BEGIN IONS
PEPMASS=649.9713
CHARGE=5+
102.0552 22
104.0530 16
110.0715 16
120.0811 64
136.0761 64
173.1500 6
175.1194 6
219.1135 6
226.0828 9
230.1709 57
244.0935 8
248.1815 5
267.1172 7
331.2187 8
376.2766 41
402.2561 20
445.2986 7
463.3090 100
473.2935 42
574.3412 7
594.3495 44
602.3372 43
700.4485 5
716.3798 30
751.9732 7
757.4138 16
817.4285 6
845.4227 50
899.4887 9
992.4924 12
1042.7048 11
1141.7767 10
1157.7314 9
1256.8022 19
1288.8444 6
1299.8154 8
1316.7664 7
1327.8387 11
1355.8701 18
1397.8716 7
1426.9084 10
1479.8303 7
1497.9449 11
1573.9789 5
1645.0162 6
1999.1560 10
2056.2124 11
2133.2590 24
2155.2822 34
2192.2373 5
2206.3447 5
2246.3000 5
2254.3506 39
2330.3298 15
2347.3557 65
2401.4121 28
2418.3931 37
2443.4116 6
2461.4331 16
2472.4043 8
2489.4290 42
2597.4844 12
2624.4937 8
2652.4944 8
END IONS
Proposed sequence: [TMT6plex]-TAAENEFVVLK[TMT6plex]K[TMT6plex]DVDAAYMSK[TMT6plex]
Assignment confidence: 0.99
Modified residues: a TMT 6/10/11-plex tag on the N-terminus, a TMT 6/10/11-plex tag on K11, a TMT 6/10/11-plex tag on K12 and a TMT 6/10/11-plex tag on K21
Monoisotopic mass: 3244.8189 Da
Mass error: +0.4 ppm
Bonds covered: 16 of 20
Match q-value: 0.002
Source protein: Keratin, type II cytoskeletal 7 (KRT7, P08729)
Position in protein: 188-208
Precursor neutral mass: 3244.820 Da
Fragment annotation:
102.06 imm E
104.05 imm M
120.08 imm F
136.08 imm Y
226.08 int(EN-H2O)
230.17 cleaved tag
244.09 int(EN)
331.22 b1
376.28 y1
402.26 b2
445.30 a3
463.31 y2
473.29 b3
574.34 a4
594.35 y3
602.34 b4
716.38 b5
757.41 y4
817.43 a6
845.42 b6
899.49 y6
992.49 b7
2056.21 y12
2133.26 b13
2155.28 y13
2254.35 y14
2330.33 b15-NH3
2347.36 b15
2401.41 y15
2418.39 b16
2461.43 a17
2472.40 b17-NH3
2489.43 b17
2624.49 a18
2652.49 b18

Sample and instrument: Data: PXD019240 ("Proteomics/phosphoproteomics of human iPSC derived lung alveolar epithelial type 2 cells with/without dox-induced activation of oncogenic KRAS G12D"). Taxon: Homo sapiens. Recorded for this sample: strain: iPSC line with NKX2-1 GFP and SFTPC tdTomato reporters; material: iPSC-derived alveolar epithelial type 2 cells; genotype: doxycycline-inducible KRAS G12D in AAVS1; extract: whole proteome; tmt mix: doxycycline vs vehicle. Digestion of the proteins employed trypsin. Mass spectrometer: Q Exactive HF-X. Peaks come from MaxQuant's processed lists, in which most multiply charged fragments are given as 1+.